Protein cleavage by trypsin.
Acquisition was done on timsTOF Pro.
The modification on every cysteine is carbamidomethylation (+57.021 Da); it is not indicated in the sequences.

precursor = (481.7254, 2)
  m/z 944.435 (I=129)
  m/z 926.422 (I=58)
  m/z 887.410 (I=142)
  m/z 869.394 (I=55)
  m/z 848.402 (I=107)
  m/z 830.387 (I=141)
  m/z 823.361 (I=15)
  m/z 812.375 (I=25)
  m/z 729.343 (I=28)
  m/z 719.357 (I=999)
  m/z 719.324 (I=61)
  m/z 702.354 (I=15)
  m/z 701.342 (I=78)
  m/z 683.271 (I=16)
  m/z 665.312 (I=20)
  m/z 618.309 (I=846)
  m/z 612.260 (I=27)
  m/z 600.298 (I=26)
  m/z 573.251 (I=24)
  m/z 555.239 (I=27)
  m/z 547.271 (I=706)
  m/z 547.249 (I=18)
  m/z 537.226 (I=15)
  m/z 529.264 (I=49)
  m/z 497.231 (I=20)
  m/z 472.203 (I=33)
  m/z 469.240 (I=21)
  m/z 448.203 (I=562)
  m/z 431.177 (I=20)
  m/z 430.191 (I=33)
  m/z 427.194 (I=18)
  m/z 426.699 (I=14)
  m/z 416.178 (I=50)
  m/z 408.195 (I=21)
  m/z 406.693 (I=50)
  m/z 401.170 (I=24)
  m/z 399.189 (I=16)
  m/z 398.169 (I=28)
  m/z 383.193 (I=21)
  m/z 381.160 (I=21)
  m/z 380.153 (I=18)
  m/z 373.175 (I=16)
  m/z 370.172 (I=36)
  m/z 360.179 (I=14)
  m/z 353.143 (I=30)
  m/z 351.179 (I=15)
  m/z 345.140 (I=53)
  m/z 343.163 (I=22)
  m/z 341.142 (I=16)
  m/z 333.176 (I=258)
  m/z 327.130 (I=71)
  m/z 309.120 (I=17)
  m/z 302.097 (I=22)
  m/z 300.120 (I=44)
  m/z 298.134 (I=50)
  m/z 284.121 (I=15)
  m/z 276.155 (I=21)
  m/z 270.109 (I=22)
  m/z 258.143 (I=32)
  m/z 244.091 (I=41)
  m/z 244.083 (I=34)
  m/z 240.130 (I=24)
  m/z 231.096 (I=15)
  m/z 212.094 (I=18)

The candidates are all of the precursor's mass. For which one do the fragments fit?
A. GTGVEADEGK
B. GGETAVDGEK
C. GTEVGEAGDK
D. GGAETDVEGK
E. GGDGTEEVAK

Candidate B. Matching the b and y ions to the spectrum gives 2 for A, 11 for B, 1 for C, 4 for D and 1 for E.

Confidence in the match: near certain, 99%
Ion assignments:
y(2)	276.155
y(3)	333.176
y(4)	448.203
y(5)	547.271
y(6)	618.309
y(7)	719.357
y(7)^2	360.179
y(8)	848.402
b(3)	244.091
b(4)	345.140
b(5)	416.178
y(2)-H2O	258.143
y(4)-H2O	430.191
y(4)-NH3	431.177
y(5)-H2O	529.264
y(6)-H2O	600.298
y(7)-H2O	701.342
y(7)-H2O^2	351.179
y(8)-H2O	830.387
y(9)-H2O	887.410
b(4)-H2O	327.130
b(5)-H2O	398.169
b(6)-H2O	497.231
b(7)-H2O	612.260
int(ET)	231.096
int(DGE)	302.097
int(AVDG)	343.163